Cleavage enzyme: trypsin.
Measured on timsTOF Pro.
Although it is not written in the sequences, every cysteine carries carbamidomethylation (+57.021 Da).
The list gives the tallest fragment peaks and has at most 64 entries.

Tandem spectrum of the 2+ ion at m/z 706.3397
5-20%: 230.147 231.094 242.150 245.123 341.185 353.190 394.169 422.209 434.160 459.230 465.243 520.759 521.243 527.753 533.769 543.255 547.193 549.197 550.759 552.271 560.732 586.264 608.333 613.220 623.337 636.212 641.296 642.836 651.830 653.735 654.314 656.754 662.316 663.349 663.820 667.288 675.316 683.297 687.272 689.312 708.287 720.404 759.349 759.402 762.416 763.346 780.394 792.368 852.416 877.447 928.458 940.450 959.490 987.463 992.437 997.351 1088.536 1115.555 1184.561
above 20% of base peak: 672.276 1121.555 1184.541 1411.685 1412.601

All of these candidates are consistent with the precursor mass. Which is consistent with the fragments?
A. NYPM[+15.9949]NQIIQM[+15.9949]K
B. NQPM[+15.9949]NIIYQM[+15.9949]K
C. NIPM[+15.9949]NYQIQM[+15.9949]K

NIPM[+15.9949]NYQIQM[+15.9949]K, labeled C. Matched fragment ions of the b and y series: 1 for A, 1 for B and 5 for C.

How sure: 0.98
Fragment annotation: [(1184.541, "y9+"), (586.264, "b5+"), (663.349, "y5+"), (230.147, "y2-CH4SO+"), (940.450, "y7+"), (422.209, "y3+"), (762.416, "y6-CH4SO+")]